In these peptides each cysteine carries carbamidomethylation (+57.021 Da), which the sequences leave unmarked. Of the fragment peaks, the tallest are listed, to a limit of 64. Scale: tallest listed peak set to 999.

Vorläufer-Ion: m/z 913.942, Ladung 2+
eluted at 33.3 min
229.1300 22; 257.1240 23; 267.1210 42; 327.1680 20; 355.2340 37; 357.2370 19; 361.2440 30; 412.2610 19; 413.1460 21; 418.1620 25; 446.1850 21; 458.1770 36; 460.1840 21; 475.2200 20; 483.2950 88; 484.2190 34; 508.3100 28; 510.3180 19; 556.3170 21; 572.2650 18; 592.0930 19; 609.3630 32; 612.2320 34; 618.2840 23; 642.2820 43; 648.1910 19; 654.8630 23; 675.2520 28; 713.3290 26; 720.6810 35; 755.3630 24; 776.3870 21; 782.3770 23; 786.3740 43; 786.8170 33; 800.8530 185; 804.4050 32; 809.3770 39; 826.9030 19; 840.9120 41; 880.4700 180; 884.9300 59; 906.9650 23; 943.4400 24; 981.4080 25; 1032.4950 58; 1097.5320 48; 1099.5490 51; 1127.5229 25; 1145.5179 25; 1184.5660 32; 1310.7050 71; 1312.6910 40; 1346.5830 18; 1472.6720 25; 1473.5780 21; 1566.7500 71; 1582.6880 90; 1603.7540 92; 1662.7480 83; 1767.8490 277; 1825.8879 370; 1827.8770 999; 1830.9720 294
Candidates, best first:
#1 ILQGACSGCPSSTFTLK | confident, 99%
PTMs: only the fixed ones | Explained intensity: 22% | Specificity: one end was not made by the enzyme | Residues whose order the peaks leave open: G8-C9, P10-S12, T15-K17
Fragment matches: y_15++ (800.8530) | y_8 (880.4700) | y_15-H2O (1582.6880) | b_5 (483.2950) | b_16-H2O (1662.7480) | y_10 (1097.5320) | b_3 (355.2340) | y_5 (609.3630) | y_11 (1184.5660) | y_3 (361.2440) | y_4 (508.3100) | b_7-NH3 (713.3290) | y_14 (1472.6720) | int. QGA (257.1240) | b_4 (412.2610)

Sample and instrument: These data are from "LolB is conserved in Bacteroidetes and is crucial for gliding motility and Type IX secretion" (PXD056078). Biological source: Flavobacterium johnsoniae. Protease for the digest: trypsin. Acquired on timsTOF Pro.